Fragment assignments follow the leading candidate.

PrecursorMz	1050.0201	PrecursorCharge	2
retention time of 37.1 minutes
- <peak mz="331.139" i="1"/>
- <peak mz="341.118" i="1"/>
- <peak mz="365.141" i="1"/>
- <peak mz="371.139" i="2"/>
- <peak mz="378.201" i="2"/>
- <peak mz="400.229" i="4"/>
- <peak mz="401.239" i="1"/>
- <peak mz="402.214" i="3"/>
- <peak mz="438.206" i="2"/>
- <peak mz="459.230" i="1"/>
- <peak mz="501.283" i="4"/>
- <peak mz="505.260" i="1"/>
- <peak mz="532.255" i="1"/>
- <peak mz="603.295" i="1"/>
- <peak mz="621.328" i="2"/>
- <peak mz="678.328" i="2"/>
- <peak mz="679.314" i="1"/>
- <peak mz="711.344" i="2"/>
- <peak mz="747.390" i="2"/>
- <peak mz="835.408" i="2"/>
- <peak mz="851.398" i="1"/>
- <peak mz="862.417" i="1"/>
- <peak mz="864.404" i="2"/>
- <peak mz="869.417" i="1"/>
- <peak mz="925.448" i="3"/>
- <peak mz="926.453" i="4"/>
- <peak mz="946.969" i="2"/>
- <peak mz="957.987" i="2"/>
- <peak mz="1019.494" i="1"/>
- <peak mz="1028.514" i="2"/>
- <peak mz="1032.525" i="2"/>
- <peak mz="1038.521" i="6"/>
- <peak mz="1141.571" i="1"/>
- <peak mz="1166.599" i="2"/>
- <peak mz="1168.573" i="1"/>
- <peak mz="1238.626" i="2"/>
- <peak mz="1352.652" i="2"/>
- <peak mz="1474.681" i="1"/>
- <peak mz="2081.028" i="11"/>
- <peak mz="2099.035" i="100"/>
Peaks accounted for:
400.23  y3 +PQR
501.28  y4 +T
925.45  y8
1038.52  y9 +I
1166.60  y11 +GA
1352.65  y13 +DA
835.41  y16++ +AFV
331.14  b3 +WSG
747.39  b7
862.42  b8 +D
851.40  y7-NH3
2099.04  prec
926.45  y8 13C
Best hit: WSGVAFVDAGAIGTHETPQR (0.90)
PTMs: none
Molecular formula: C93H139N27O29
Theoretical neutral mass: 2098.0232 Da
Mass error: +1.2 ppm
Share of listed intensity explained: 72%
Backbone bonds with an ion: 9 of 19
Order not fixed by the main ion series: W1-G3, A5-V7, G10-A11, G13-E16, P18-R20

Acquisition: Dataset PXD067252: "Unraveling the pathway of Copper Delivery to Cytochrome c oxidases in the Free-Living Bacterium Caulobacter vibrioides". Sample origin: Caulobacter vibrioides NA1000. Conditions of this sample: strain: NA1000; material: whole cells. Proteolysis was carried out with trypsin. Acquisition was done on timsTOF Pro.